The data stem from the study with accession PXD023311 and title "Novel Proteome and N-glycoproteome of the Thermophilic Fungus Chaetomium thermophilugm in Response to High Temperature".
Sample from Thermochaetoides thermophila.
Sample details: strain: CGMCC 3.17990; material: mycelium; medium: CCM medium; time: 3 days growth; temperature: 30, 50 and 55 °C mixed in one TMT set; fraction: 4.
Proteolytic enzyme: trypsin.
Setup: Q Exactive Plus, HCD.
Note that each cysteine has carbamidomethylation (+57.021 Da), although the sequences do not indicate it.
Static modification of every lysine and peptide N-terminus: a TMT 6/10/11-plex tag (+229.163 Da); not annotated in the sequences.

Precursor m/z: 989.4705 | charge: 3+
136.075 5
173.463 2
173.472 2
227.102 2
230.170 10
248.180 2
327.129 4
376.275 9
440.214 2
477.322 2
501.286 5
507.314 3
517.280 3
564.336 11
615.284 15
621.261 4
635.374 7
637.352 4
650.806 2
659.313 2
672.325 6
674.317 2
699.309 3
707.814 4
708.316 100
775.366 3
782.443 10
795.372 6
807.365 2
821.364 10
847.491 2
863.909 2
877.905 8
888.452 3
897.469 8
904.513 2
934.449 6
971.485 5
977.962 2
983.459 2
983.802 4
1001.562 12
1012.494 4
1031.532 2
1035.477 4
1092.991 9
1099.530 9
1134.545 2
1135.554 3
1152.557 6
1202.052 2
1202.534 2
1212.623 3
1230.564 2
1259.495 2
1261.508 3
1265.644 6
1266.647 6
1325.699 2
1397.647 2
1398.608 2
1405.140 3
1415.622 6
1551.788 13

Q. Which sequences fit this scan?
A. SAEYDRYDADPELLSDDFAGMK, near certain

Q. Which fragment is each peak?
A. 136.075 [immonium Y] | 227.102 [internal-PE] | 230.170 [cleaved tag] | 376.275 [y1] | 507.314 [y2] | 517.280 [b3] | 564.336 [y3] | 615.284 [b8 2+] | 635.374 [y4] | 650.806 [b9 2+] | 699.309 [b10-H2O 2+] | 708.316 [b10 2+] | 782.443 [y5] | 795.372 [b5] | 821.364 [b12 2+] | 877.905 [b13 2+] | 897.469 [y6] | 934.449 [b14 2+] | 977.962 [b15 2+] | 983.802 [prec-NH3 3+] | 1012.494 [y7] | 1035.477 [b16 2+] | 1092.991 [b17 2+] | 1099.530 [y8] | 1202.052 [b19 2+] | 1212.623 [y9] | 1230.564 [b20 2+] | 1325.699 [y10] | 1398.608 [b10-NH3] | 1415.622 [b10] | 1551.788 [y12]

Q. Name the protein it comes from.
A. Cyclin dependent-like protein (CTHT_0002560, G0RZD3, Chaetomium thermophilum), residues 272 to 293.

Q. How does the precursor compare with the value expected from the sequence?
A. The deviation from the calculated m/z of 989.4758 is -5.4 ppm.

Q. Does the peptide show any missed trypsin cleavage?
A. 1 found, after R6.